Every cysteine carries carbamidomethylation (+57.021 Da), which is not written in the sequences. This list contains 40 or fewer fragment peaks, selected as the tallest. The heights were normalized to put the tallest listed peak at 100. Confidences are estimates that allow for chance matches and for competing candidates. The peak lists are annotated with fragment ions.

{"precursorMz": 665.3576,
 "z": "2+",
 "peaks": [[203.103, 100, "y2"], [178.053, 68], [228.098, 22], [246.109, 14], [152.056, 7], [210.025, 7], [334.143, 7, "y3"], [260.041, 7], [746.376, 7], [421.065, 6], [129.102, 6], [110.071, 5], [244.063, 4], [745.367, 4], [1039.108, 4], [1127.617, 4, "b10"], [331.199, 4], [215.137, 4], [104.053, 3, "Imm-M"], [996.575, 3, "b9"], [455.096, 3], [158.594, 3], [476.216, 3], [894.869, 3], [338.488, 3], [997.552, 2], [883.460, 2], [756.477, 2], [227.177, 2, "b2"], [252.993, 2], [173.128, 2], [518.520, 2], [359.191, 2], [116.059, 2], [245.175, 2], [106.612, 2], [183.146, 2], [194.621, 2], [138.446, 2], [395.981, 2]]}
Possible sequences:
1) LLEEKQAIAMPS - 90%
PTMs: none
Precursor error: -0.3 ppm
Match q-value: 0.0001
Organism: Escherichia coli
Neutral mass: 1328.701 Da
Residues the ladder does not order: E3-A9, P11-S12

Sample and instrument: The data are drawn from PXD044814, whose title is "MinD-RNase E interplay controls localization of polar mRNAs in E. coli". The sample was taken from Escherichia coli. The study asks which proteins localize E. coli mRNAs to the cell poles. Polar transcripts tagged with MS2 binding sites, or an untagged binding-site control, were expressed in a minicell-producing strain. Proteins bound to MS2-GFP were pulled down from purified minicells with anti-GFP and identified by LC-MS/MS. Conditions of this sample: strain: chi1488 (minicell-producing); material: minicells (cell poles); extract: anti-GFP pull-down of MS2-GFP-bound RNA, on-bead tryptic digest. For digestion, trypsin was used. Recorded on Q Exactive Plus. These are deconvoluted peaks, so an ion of higher charge, the precursor included, can appear at its 1+ m/z.